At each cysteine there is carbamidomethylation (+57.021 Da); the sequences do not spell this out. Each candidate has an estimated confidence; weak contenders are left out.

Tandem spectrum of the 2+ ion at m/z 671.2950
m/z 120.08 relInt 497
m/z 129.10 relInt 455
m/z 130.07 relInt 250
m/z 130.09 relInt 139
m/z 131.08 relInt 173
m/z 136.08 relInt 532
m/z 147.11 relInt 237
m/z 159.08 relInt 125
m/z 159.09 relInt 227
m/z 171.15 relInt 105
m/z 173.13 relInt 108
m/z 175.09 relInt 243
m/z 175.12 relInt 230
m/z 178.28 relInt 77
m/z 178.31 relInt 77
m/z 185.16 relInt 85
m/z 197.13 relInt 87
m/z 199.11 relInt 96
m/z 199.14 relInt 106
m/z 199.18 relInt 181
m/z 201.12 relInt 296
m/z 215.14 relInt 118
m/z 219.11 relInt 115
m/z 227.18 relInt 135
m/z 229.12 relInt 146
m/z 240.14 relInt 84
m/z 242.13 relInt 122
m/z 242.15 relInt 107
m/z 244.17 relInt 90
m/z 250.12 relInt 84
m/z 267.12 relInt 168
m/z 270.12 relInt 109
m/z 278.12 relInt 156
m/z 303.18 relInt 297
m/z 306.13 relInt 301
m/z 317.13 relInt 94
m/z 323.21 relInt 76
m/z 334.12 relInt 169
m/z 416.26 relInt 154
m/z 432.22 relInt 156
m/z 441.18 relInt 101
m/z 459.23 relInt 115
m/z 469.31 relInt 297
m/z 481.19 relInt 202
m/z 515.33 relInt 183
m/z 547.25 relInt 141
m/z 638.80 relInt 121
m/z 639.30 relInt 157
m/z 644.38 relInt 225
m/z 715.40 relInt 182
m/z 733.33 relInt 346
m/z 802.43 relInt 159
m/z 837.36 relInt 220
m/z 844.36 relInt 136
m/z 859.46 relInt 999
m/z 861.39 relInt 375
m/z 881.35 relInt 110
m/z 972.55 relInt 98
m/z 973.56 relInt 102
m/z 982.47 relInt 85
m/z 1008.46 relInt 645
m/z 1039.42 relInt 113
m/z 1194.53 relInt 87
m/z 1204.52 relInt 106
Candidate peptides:
* M[+15.9949]WFQWDEQR | 90%
PTMs: oxidation on M1
Monoisotopic mass: 1340.5608 Da
Backbone bonds with an ion: 8 of 8
Precursor neutral mass: 1340.575 Da
Labelled peaks: 120.08 is imm(F), 159.09 is imm(W), 175.12 is y1, 270.12 is b2-CH4SO, 303.18 is y2, 306.13 is a2, 334.12 is b2, 432.22 is y3, 481.19 is b3, 547.25 is y4, 733.33 is y5, 844.36 is y6-NH3, 861.39 is y6, 1008.46 is y7, 1194.53 is y8

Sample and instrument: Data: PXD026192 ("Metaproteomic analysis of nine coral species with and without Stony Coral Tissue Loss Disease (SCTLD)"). Conditions of this sample: organism: Colpophyllia natans; material: coral nubbin (tissue with skeleton). Cleavage enzyme: trypsin. The measurements were made on Orbitrap Fusion Lumos.